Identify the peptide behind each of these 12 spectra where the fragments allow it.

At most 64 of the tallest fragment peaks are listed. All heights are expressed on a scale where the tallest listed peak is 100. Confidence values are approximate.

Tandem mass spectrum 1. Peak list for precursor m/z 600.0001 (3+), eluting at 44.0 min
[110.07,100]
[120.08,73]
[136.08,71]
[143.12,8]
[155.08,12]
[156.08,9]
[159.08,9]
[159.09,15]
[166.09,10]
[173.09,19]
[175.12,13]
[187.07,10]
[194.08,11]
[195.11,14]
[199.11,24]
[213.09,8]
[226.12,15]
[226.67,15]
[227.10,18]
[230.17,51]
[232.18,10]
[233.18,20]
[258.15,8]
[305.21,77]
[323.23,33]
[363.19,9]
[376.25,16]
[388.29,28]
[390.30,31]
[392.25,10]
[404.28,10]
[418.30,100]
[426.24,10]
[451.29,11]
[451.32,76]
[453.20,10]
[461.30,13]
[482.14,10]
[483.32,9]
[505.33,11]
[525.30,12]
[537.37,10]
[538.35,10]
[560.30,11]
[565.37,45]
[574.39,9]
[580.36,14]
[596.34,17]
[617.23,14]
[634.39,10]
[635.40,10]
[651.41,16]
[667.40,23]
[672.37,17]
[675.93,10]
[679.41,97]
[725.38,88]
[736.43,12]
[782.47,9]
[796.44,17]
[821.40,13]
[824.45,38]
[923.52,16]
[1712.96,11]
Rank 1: (+304.21)-LFNPPEESEK(+304.21)
Est. probability: 90%
Mass error: -1.2 ppm
Ions assigned:
immonium F	120.08
tag ion	305.21
a1	390.30
b1	418.30
y1	451.32
PPEE internal	453.20
a2	537.37
y7++	560.30
b2	565.37
y2	580.36
a3	651.41
y3	667.40
b3	679.41
y4	796.44

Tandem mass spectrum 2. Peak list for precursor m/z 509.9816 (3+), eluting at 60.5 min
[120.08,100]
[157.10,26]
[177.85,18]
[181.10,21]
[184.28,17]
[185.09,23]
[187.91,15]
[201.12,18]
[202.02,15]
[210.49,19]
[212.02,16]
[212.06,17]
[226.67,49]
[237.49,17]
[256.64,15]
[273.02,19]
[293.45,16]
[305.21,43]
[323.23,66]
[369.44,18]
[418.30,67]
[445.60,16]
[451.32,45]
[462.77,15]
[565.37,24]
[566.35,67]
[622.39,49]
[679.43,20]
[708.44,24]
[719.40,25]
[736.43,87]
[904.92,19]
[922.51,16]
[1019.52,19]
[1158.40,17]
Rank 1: (+304.21)-LFGNILDK(+304.21)
Est. probability: 98%
Mass error: -5.7 ppm
Ions assigned:
immonium F	120.08
tag ion	305.21
b1	418.30
y1	451.32
b2	565.37
y2	566.35
b3	622.39
y3	679.43
a4	708.44
b4-NH3	719.40
b4	736.43

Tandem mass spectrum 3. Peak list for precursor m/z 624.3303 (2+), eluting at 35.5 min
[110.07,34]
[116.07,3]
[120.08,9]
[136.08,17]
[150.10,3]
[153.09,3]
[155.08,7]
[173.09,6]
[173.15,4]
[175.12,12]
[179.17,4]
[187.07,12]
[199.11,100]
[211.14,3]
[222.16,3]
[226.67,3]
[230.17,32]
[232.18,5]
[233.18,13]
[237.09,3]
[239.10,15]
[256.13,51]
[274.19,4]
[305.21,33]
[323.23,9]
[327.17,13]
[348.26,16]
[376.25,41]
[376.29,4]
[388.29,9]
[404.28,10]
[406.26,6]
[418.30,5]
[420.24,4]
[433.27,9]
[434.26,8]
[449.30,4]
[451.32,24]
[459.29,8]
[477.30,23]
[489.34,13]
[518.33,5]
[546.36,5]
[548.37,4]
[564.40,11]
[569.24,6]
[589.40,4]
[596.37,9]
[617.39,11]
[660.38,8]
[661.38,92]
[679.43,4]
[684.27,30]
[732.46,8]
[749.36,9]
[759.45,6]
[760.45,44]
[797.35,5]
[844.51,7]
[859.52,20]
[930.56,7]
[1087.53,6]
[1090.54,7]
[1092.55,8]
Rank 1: no peptide assigned

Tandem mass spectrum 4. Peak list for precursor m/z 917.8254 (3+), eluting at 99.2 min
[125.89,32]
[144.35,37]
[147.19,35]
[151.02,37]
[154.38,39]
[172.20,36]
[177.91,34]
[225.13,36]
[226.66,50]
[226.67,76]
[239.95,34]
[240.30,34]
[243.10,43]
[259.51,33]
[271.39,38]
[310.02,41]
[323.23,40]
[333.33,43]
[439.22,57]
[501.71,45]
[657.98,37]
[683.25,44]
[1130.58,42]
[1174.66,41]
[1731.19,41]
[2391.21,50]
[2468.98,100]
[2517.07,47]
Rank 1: no confident match

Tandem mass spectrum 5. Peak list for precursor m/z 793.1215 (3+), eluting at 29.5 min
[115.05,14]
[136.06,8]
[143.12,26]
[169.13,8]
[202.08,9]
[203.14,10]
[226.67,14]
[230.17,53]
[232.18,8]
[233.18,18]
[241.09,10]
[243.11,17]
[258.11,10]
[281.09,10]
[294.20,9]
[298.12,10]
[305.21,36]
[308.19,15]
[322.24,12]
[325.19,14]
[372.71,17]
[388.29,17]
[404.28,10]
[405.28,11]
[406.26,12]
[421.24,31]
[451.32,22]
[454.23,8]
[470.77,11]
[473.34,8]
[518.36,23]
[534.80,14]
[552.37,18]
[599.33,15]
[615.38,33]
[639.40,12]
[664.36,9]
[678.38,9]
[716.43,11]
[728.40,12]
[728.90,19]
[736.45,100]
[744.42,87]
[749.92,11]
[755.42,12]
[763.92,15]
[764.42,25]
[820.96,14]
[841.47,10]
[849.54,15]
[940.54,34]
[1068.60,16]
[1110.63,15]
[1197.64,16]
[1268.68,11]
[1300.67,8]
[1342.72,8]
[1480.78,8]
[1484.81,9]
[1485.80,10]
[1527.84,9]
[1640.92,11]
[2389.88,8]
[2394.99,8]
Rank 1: no peptide assigned

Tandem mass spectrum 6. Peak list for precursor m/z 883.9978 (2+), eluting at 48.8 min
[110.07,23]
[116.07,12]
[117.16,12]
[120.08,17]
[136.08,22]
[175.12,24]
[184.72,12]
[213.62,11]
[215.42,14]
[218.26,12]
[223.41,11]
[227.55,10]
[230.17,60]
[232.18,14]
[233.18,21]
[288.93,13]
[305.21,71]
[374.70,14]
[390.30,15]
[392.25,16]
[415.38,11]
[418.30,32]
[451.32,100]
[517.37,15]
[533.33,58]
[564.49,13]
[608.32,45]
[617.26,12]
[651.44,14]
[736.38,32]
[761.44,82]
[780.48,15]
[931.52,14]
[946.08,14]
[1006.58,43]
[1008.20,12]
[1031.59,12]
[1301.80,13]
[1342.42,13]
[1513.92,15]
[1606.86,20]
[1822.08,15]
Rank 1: (+304.21)-IDIDPEETVK(+304.21)
Est. probability: 85%
Mass error: -8.4 ppm
Ions assigned:
tag ion	305.21
a1	390.30
b1	418.30
y1	451.32
b2	533.33
y3	651.44
b4	761.44
y4	780.48
y6	1006.58

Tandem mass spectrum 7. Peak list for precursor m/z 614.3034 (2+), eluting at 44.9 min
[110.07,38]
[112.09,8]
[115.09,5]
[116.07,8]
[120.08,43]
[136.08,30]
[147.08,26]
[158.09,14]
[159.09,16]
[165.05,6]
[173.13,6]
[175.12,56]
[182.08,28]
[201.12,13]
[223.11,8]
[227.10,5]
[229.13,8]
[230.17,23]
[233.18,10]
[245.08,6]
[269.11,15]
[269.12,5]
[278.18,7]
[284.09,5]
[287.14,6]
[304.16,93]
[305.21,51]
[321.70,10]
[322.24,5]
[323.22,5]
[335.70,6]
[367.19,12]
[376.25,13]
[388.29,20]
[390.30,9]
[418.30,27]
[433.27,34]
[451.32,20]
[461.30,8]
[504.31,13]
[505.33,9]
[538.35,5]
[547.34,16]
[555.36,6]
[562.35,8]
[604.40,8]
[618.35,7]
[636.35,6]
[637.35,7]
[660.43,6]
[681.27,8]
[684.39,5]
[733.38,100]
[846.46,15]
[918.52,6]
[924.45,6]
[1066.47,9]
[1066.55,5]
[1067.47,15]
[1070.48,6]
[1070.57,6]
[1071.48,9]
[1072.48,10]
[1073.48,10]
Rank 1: (+304.21)-LELC(+45.99)DER
Est. probability: 65%
Ions assigned:
immonium R-NH3	112.09
y1-NH3	158.09
y1	175.12
y2-NH3	287.14
y2	304.16
tag ion	305.21
a1	390.30
b1	418.30
b2	547.34
b3	660.43
y5	681.27
b5	924.45

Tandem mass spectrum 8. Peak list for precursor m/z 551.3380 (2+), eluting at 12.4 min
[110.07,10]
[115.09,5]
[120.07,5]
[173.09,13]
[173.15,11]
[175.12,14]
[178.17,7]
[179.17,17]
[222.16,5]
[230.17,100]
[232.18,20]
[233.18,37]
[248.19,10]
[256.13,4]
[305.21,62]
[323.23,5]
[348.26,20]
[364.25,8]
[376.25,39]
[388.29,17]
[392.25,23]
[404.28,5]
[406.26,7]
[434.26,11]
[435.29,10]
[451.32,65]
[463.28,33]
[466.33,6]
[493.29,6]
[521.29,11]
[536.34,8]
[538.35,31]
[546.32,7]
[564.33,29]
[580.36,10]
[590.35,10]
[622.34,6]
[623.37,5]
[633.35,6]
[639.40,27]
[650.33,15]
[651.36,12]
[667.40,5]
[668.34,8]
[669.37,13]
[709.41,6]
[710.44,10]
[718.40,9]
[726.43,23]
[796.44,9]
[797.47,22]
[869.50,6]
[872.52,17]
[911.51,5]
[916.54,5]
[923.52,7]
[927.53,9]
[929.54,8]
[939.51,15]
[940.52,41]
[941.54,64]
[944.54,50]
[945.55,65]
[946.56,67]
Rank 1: (+304.21)-SATHLLR
Est. probability: 45%
Ions assigned:
immonium H	110.07
y1	175.12
tag ion	305.21
a1	364.25
b1	392.25
a2	435.29
b2	463.28
a3	536.34
y4	538.35
b3-H2O	546.32
b3	564.33
y5	639.40
y6	710.44

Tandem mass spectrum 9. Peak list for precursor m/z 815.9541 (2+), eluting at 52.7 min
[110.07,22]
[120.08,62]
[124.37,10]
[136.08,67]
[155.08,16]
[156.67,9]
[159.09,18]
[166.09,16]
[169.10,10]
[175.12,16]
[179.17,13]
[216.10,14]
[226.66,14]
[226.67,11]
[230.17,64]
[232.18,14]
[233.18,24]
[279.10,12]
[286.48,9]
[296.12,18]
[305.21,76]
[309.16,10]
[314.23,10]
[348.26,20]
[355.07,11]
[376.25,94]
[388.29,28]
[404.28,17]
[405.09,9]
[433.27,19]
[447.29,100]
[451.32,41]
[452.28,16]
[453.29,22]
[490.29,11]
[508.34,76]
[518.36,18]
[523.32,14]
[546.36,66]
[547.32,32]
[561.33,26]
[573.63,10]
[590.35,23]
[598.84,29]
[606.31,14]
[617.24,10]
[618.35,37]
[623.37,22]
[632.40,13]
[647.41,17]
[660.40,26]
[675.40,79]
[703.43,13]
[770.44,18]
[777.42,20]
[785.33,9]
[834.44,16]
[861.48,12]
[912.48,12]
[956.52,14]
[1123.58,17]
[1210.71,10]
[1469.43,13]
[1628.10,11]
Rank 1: (+304.21)-AAVEWFDGK(+304.21)
Est. probability: 95%
Mass error: -4.6 ppm
Ions assigned:
immonium F	120.08
immonium W	159.09
tag ion	305.21
a1	348.26
b1	376.25
b2	447.29
y1	451.32
y2	508.34
a3	518.36
b3	546.36
y3	623.37
a4	647.41
b4	675.40
y4	770.44
b5	861.48
y5	956.52
b7	1123.58

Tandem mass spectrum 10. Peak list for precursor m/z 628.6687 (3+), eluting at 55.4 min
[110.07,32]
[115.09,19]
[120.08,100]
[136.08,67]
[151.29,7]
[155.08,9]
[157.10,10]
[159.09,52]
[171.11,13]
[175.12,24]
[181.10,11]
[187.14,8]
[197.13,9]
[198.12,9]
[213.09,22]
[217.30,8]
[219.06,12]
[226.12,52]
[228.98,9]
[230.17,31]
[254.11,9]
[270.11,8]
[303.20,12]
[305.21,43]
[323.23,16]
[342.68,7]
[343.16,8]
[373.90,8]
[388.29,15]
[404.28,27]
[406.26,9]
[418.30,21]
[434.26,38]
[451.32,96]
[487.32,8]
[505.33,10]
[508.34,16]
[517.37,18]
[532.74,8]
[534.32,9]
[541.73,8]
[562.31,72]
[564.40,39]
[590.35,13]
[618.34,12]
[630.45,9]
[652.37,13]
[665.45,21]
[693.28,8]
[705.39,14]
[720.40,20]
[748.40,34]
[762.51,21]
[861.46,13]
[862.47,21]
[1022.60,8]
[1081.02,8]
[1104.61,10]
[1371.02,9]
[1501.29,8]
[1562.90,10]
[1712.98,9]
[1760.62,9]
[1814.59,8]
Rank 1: (+304.21)-EQWPQC(+45.99)PTIK(+304.21)
Est. probability: 95%
Mass error: -4.7 ppm
Ions assigned:
immonium W	159.09
tag ion	305.21
a1	406.26
b1	434.26
y1	451.32
a2	534.32
b2	562.31
y2	564.40
y3	665.45
a3	720.40
b3	748.40
y4	762.51

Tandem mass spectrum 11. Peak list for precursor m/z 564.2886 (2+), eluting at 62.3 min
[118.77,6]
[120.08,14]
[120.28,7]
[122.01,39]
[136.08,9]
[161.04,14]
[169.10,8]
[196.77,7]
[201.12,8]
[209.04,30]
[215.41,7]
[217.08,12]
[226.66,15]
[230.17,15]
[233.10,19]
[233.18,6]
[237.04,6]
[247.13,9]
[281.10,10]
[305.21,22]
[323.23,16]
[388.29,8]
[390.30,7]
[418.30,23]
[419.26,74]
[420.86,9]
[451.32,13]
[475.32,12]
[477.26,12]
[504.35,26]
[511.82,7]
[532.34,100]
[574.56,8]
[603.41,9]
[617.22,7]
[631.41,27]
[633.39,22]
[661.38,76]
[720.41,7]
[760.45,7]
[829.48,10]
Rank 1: unassigned

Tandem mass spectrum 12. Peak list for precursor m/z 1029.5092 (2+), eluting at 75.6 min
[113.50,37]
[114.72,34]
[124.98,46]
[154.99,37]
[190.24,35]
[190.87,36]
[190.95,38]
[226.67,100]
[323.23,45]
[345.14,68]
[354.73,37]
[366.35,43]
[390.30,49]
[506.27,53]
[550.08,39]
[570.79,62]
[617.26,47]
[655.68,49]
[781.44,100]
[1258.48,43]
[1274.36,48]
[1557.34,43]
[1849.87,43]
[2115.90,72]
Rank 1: unassigned

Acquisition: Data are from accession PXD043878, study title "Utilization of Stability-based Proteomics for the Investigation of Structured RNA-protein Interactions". The specimen is from Homo sapiens. LNCaP nuclear lysates treated with RNA ligands; SPROX, TPP or triple helix pulldown; iFASP digestion, TMT 16-plex labelling, offline C18 cleanup; LC-MS/MS on Orbitrap Exploris 480. The digestion used trypsin. These are HCD spectra acquired on Orbitrap Exploris 480.